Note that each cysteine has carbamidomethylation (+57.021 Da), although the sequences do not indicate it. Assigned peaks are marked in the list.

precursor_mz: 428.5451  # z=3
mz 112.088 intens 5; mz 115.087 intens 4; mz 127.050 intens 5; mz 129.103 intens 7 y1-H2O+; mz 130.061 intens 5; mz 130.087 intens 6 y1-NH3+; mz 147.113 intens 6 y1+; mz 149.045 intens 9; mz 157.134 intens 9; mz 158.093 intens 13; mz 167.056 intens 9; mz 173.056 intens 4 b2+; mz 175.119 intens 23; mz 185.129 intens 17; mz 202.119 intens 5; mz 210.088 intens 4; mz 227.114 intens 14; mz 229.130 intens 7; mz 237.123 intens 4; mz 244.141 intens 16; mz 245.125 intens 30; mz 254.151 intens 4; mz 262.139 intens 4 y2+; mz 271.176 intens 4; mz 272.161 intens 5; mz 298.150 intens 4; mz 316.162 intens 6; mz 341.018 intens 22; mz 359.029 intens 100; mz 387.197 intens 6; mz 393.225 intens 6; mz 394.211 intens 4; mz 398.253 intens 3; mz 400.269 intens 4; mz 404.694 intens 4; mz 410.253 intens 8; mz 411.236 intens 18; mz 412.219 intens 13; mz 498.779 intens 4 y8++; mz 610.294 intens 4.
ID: GDDHKVEQLDK
Estimated confidence: medium
Lower-ranked matches: nothing close
Precursor neutral mass: 1282.613 Da

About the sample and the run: In terms of species, the sample is from Homo sapiens. Cleaved with trypsin. Tandem mass spectra were obtained on Q Exactive by means of HCD fragmentation.